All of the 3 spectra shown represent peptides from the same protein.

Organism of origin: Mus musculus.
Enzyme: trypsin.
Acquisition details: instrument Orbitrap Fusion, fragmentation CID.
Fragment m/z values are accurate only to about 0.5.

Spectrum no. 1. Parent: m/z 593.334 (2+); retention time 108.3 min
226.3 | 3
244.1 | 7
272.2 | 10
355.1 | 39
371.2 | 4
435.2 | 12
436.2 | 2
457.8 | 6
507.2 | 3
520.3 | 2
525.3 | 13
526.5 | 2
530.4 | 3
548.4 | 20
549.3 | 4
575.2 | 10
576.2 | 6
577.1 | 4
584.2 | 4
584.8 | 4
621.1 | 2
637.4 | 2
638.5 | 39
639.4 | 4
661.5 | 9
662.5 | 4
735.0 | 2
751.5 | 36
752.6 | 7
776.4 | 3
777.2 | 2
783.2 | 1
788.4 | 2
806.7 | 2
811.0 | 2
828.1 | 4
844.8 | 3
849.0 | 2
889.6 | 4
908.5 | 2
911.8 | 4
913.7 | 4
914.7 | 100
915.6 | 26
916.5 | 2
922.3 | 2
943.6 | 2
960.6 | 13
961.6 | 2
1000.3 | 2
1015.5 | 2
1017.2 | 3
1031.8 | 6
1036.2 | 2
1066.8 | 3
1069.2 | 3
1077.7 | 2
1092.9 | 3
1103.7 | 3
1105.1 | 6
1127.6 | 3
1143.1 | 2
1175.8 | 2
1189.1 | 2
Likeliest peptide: DGVYILDLAAK[Label:13C(6)15N(2)]
Probability: 0.99
Not ruled out: none
Fragment annotation: {"y2": 226.3, "y5": 525.3, "y6": 638.5, "y7": 751.5, "y8": 914.7, "y8^2": 457.8, "b3": 272.2, "b4": 435.2, "b5": 548.4, "b6": 661.5, "b7": 776.4, "b8": 889.6, "b9": 960.6, "b5-H2O": 530.4, "a3": 244.1, "b4 iso1": 436.2, "y5 iso1": 526.5, "b5 iso1": 549.3, "y6 iso1": 639.4, "b6 iso1": 662.5, "y7 iso1": 752.6, "y8 iso1": 915.6, "b9 iso1": 961.6}

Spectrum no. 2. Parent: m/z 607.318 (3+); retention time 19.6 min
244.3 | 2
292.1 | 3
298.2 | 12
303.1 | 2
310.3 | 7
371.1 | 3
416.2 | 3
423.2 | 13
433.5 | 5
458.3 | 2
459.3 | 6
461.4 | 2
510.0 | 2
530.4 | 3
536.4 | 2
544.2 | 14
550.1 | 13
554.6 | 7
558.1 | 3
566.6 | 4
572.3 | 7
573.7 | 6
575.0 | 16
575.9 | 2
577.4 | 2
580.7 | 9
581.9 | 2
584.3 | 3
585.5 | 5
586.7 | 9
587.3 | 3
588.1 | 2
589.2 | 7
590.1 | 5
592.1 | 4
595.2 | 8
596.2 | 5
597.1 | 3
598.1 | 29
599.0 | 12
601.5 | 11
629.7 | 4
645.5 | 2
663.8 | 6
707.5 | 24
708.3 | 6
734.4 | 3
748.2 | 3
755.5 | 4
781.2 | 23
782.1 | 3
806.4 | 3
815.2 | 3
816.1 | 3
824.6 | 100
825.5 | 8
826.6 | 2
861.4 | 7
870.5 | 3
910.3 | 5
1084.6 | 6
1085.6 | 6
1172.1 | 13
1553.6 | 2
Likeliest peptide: TASFSESR[Label:13C(6)15N(4)]ADEVAPAK[Label:13C(6)15N(2)]K[Label:13C(6)15N(2)]
Probability: 0.99
Not ruled out: none
Fragment annotation: {"y4": 459.3, "y5": 530.4, "y12^2": 663.8, "y13^2": 707.5, "y14^2": 781.2, "y15^2": 824.6, "y15-H2O^3": 544.2, "y15^3 or b16-H2O^3": 550.1, "precursor-H2O^3": 601.5}

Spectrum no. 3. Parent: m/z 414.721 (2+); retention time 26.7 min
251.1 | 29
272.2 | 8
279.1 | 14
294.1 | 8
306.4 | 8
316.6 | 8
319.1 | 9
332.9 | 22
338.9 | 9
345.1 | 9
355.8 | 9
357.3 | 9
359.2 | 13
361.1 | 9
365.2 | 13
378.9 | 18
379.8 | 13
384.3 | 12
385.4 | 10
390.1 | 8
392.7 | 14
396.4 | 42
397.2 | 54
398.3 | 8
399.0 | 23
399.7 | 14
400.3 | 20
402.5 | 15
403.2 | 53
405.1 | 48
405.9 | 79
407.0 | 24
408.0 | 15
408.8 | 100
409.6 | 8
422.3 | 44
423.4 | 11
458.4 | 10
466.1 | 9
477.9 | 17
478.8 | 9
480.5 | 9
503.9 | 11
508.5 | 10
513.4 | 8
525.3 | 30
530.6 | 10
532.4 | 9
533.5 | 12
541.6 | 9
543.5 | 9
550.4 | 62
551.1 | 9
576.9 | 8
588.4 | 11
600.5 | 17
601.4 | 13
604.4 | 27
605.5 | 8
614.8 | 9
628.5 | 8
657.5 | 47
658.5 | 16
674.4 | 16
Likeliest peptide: DYQGPLK[Label:13C(6)15N(2)]
Probability: 0.99
Not ruled out: none
Fragment annotation: {"y4": 422.3, "y5": 550.4, "b2": 279.1, "b3-NH3": 390.1, "precursor-H2O^2": 405.9, "y4 iso1": 423.4}

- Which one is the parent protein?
  ATP-citrate synthase (Acly, Q91V92).

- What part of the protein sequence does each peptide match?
  DGVYILDLAAK (210-220), DYQGPLK (363-369), TASFSESRADEVAPAKK (453-469).

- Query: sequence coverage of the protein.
  That is 35 of 1091 residues, so 3%.